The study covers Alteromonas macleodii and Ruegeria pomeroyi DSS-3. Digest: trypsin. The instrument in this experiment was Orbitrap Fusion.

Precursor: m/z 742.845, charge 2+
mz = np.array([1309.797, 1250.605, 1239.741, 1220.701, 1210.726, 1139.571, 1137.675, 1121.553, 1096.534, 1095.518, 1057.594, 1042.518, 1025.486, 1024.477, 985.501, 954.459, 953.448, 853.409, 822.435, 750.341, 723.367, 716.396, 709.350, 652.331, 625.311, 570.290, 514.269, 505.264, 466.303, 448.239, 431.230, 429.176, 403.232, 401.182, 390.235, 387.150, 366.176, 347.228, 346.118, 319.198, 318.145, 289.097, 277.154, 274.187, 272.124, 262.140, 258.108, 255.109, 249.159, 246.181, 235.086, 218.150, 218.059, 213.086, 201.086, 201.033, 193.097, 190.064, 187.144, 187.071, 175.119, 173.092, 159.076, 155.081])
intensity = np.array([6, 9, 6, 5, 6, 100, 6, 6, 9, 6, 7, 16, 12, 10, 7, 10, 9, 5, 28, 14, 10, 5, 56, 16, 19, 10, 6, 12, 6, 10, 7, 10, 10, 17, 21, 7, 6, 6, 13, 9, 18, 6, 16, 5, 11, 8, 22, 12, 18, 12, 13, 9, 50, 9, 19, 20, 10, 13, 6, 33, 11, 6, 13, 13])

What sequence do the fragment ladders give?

A neutral mass of 1483.675 Da follows from the precursor at m/z 742.845 with charge 2+.

y series, reading in from the C-terminus, initial value water plus a proton (19.018):
y2 218.150: +199.132 = a gap that may be A + K (this step gives no order)
y3 319.198: +101.048 = T
y4 390.235: +71.037 = A
y5 505.264: +115.029 = D
y6 652.331: +147.067 = F
y7 709.350: +57.019 = G
y8 822.435: +113.085 = L/I
y9 985.501: +163.066 = Y
y10 1042.518: +57.017 = G
y11 1139.571: +97.053 = P
Intact peptide (MH+) less the final y ion: 345.11 = residues left unassigned

The b-ion series, read from the N-terminus, with a start of 1.007 (one proton):
b2 218.059: +217.052 = a gap that may be C(+57.02) + G (this step gives no order)
b3 346.118: +128.059 = Q

So far the sequence reads <gap 217.052>QPGYLGFDAT<gap 199.132>, with masses in place of the unread parts. L = Leu or Ile.

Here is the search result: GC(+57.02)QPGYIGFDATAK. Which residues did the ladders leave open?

GC(+57.02) accounts for the 217.052 gap (calc. 217.052).
AK accounts for the 199.132 gap (calc. 199.132).
The whole peptide comes to 1483.677 Da, against 1483.675 measured.

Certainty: near certain
Fragment ions: y2 = 218.15, y3 = 319.20, y4 = 390.24, y5 = 505.26, y6 = 652.33, y7 = 709.35, y8 = 822.44, y9 = 985.50, y10 = 1042.52, y11 = 1139.57, y11(2+) = 570.29, b2 = 218.06, b3 = 346.12, y10-17 = 1025.49, y11-18 = 1121.55, y12-17 = 1250.61, y12-18(2+) = 625.31, a2 = 190.06, int PG = 155.08, int AT = 173.09, int YI-28 = 249.16, int YI = 277.15, int C(+57.02)Q = 289.10, int PGY = 318.15, int PGYI = 431.23
Probably co-isolated: DAAEAATEAGFSVDK, 2+, precursor 741.34. Ions: b2 = 187.07, b3 = 258.11, y2 = 262.14, b4 = 387.15, y4 = 448.24, y7 = 723.37